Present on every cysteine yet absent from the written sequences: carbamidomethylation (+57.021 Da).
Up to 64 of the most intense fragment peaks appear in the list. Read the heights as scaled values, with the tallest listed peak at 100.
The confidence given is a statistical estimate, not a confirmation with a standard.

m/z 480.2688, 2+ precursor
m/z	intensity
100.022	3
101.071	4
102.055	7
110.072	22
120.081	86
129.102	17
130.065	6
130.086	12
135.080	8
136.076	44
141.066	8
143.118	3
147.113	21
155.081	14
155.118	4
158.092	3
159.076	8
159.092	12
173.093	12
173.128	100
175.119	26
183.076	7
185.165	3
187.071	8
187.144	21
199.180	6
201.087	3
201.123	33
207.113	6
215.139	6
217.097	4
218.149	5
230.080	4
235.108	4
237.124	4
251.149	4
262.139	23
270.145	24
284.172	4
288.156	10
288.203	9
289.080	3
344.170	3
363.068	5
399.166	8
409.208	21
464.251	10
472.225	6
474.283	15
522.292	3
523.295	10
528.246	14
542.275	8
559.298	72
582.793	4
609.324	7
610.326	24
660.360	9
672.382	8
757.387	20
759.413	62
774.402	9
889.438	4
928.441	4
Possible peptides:
1. SLSLPTWR - 95%
Chemical formula: C44H70N12O12 | Calculated monoisotopic mass: 958.5236 Da | Explained intensity: 39% | Bonds covered: 4 of 7 | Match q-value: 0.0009 | Source protein: Vitrin isoform X1 (vit, A0AC58H3F7) | Location: 169-176 | Protein's organism: Danio rerio
Peak assignments: 158.092 y1-NH3 | 159.092 W immonium | 173.128 a2 | 175.119 y1 | 201.123 b2 | 270.145 b3-H2O | 288.156 b3 | 344.170 y2-NH3 | 542.275 y4-NH3 | 559.298 y4 | 672.382 y5 | 759.413 y6

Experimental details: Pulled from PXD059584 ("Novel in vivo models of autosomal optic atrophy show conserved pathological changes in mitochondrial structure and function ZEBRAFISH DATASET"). Origin (species): Danio rerio. The study tests how loss of Opa1, the gene behind autosomal optic atrophy, affects mitochondrial proteins in vivo, using zebrafish opa1 crispant larvae. Heads of opa1 crispant and buffer-injected control larvae at about 123 hours post fertilisation were compared by label-free proteomics. Sample details: material: larval heads. The protease used was trypsin. For these measurements the instrument was Q Exactive. Where isotope peaks gave a fragment's charge, it was converted to its singly charged m/z.